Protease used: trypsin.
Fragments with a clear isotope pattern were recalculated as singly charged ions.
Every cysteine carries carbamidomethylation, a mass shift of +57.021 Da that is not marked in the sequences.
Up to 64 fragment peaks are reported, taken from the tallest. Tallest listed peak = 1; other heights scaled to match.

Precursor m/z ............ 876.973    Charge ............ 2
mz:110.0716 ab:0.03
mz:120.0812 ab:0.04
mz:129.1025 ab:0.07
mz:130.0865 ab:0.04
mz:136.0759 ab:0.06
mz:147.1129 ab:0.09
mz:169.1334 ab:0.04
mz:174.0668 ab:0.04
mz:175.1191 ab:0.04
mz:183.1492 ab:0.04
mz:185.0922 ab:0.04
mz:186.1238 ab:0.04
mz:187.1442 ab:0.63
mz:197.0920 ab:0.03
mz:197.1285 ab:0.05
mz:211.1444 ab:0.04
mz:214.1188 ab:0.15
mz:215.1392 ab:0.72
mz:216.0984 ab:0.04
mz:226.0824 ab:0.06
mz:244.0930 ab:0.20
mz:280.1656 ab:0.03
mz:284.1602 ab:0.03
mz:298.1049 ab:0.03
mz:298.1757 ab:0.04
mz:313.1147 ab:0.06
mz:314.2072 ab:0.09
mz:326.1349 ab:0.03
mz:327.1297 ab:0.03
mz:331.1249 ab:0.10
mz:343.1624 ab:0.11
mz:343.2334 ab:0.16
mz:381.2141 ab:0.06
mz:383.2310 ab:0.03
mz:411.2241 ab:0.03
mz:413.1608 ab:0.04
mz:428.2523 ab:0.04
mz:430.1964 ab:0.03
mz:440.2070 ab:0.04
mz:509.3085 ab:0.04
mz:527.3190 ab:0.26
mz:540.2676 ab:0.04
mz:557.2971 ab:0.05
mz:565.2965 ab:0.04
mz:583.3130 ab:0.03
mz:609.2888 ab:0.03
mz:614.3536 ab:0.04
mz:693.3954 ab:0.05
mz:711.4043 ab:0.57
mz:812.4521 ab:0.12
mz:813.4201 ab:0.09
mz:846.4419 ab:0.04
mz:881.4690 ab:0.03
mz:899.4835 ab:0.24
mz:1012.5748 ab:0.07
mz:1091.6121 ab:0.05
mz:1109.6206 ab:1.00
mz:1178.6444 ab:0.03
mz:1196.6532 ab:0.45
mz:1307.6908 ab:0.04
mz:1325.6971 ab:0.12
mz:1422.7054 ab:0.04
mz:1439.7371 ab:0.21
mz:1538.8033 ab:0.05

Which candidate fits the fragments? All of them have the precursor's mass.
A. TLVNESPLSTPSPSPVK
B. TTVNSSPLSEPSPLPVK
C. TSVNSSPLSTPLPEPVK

Option A, TLVNESPLSTPSPSPVK. Ion matches (b and y): 17 for A, 2 for B and 2 for C.

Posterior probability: 99%
Assigned peaks: y1-H2O 129.1025 | y1-NH3 130.0865 | y1 147.1129 | int PL-CO 183.1492 | int SP 185.0922 | int VN-CO 186.1238 | a2 187.1442 | b2-H2O 197.1285 | int PL 211.1444 | int VN 214.1188 | b2 215.1392 | int NE-CO 216.0984 | int NE-H2O 226.0824 | int NE 244.0930 | int SPL-H2O 280.1656 | int SPV 284.1602 | int SPL 298.1757 | int NES-H2O 313.1147 | b3 314.2072 | int NES 331.1249 | int VNE 343.1624 | y3 343.2334 | int PSPV 381.2141 | b4-NH3 411.2241 | b4 428.2523 | int VNES 430.1964 | y5-H2O 509.3085 | y5 527.3190 | b5-NH3 540.2676 | b5 557.2971 | int PSPSPV 565.2965 | int PLSTPS 583.3130 | y6 614.3536 | y7-H2O 693.3954 | y7 711.4043 | y8 812.4521 | y9-H2O 881.4690 | y9 899.4835 | y10 1012.5748 | y11-H2O 1091.6121 | y11 1109.6206 | y12-H2O 1178.6444 | y12 1196.6532 | y13-H2O 1307.6908 | y13 1325.6971 | y14-NH3 1422.7054 | y14 1439.7371 | y15 1538.8033